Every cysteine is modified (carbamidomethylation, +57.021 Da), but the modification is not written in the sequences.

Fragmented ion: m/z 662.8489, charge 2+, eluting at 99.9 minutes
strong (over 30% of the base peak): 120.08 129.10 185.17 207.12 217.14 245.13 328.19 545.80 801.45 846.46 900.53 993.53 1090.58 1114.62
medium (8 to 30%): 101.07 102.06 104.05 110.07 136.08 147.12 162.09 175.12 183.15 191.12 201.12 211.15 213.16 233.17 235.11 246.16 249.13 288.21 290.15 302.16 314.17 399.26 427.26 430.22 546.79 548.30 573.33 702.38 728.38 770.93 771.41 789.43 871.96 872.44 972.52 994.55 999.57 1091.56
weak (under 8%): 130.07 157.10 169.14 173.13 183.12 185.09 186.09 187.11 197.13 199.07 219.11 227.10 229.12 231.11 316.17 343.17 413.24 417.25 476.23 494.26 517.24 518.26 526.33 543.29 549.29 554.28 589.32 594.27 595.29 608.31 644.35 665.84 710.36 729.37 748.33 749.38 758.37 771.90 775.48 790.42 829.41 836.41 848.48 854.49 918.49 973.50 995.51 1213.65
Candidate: FSPFGQIMEIR, probability 0.99
Modified residues: none
Elemental formula: C61H93N15O16S
Error: +14.1 ppm
Backbone bonds with an ion: 8 of 10
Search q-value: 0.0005
Observed mass: 1323.683 Da
Cleavage: one end was not made by the enzyme
Ions assigned: {"175.12": "y1 +R", "288.21": "y2 +I", "417.25": "y3 +E", "548.30": "y4 +M", "789.43": "y6 +QI", "846.46": "y7 +G", "993.53": "y8 +F", "1090.58": "y9 +P", "545.80": "y9^2", "235.11": "b2 +FS", "644.35": "y5-NH3", "207.12": "a2", "430.22": "PFGQ internal", "101.07": "imm(Q)", "102.06": "imm(E)", "104.05": "imm(M)", "120.08": "imm(F)"}

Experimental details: The sample material stems from Homo sapiens. Sample details: strain: HK-2; material: cells. The proteins were cleaved with trypsin. The instrument was Q Exactive, and the fragmentation method was HCD.